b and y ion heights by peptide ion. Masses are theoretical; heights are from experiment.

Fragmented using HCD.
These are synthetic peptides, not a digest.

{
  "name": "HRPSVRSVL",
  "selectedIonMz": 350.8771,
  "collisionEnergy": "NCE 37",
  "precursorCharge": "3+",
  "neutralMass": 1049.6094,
  "mzs": [132.1019, 147.5873, 231.1703, 239.6297, 289.1639, 294.1673, 367.2144, 410.7305, 457.2825, 474.3035, 478.2521, 573.3719, 577.3205, 660.4039, 757.4567],
  "intensities": [60.9, 66.7, 2.3, 18.4, 11.5, 70.1, 100.0, 28.7, 33.3, 20.7, 14.9, 12.6, 21.8, 41.4, 37.9],
  "label": ["y1", "b2^2+", "y2", "b4^2+", "b5^2+", "b2", "b6^2+", "b7^2+", "y8^2+", "y4", "b4", "y5", "b5", "y6", "y7"]
}

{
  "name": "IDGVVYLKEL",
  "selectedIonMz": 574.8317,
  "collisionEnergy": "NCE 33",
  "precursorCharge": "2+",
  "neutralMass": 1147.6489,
  "mzs": [132.1019, 229.1183, 261.1445, 286.1397, 382.7313, 385.2082, 389.2395, 484.2766, 502.3235, 647.3399, 665.3868, 764.4553, 863.5237, 920.5452, 1017.5615, 1035.5721],
  "intensities": [9.0, 57.0, 4.0, 100.0, 1.0, 19.0, 81.0, 3.0, 29.0, 11.0, 27.0, 26.0, 1.0, 11.0, 4.0, 15.0],
  "label": ["y1", "b2", "y2", "b3", "y6^2+", "b4", "y3", "b5", "y4", "b6", "y5", "y6", "y7", "y8", "b9", "y9"]
}

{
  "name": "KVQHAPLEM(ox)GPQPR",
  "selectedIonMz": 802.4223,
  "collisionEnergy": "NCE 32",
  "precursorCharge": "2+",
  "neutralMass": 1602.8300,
  "mzs": [175.1190, 272.1717, 356.2292, 493.2881, 554.3045, 556.2819, 564.3253, 624.8113, 688.8406, 701.3399, 738.3748, 903.5047, 1040.5193, 1111.5564, 1248.6154],
  "intensities": [3.5, 7.0, 15.8, 26.3, 8.8, 3.5, 54.4, 12.3, 7.0, 8.8, 12.3, 5.3, 100.0, 35.1, 19.3],
  "label": ["y1", "y2", "b3", "b4", "y5", "y10^2+", "b5", "y11^2+", "y12^2+", "y6", "y13^2+", "b8", "y9", "y10", "y11"]
}

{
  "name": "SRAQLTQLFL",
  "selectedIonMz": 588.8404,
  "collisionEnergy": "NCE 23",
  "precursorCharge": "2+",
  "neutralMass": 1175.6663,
  "mzs": [132.1019, 279.1703, 392.2544, 393.2169, 443.2361, 449.7589, 520.3130, 523.2931, 556.3202, 621.3607, 657.3679, 785.4265, 898.5105, 1045.5789],
  "intensities": [4.0, 47.0, 5.0, 14.0, 3.0, 59.0, 3.0, 30.0, 9.0, 2.0, 7.0, 38.0, 100.0, 12.0],
  "label": ["y1", "y2", "y3", "b7^2+", "b4", "b8^2+", "y4", "b9^2+", "b5", "y5", "b6", "b7", "b8", "b9"]
}

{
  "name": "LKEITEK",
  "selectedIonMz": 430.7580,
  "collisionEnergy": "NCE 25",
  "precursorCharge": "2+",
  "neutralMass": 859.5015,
  "mzs": [147.1128, 242.1863, 276.1554, 371.2289, 374.2160, 377.2031, 490.2871, 619.3297, 714.4033, 747.4247],
  "intensities": [10.0, 19.0, 4.0, 7.0, 34.0, 11.0, 10.0, 100.0, 4.0, 26.0],
  "label": ["y1", "b2", "y2", "b3", "y6^2+", "y3", "y4", "y5", "b6", "y6"]
}